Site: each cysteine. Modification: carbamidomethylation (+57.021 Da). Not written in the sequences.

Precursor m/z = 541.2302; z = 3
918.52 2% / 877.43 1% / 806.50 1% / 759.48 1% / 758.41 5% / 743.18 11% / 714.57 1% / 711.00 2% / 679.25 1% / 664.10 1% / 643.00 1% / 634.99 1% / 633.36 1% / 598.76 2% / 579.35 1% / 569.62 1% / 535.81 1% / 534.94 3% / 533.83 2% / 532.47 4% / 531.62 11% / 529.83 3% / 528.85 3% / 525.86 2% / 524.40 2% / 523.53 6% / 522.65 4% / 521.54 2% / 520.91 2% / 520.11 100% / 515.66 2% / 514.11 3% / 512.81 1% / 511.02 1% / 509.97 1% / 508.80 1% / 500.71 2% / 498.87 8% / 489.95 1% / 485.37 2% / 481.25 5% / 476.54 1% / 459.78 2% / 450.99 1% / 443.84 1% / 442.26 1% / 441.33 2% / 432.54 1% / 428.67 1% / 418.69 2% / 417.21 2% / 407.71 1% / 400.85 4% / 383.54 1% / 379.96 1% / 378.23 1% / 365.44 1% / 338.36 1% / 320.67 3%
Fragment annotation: 485.37 = y3+ +M[Oxidation]YR, 758.41 = y5+ +CL, 459.78 = y6++ +C, 743.18 = y11++, 759.48 = y5+ isotope
Rank 1: HGKYM[Oxidation]ACCLM[Oxidation]YR
Probability: 90%
Intensity explained: 9%
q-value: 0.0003
From protein: Tubulin alpha chain (TB927.1.2340, Q4GYY5)
Location: 309-320
Measured neutral mass: 1620.669 Da
Order taken from the database: G2-A6, C8-L9, M10-R12

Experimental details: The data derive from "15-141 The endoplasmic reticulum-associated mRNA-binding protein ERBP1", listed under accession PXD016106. Sample origin: Trypanosoma brucei. Sample conditions: material: bloodstream-form cells, affinity-purified protein complexes; extract: tandem affinity purification eluate. Enzyme: trypsin. Instrument: LTQ Orbitrap (fragmentation by CID). Low-resolution MS/MS; allow 0.5 m/z on fragment masses.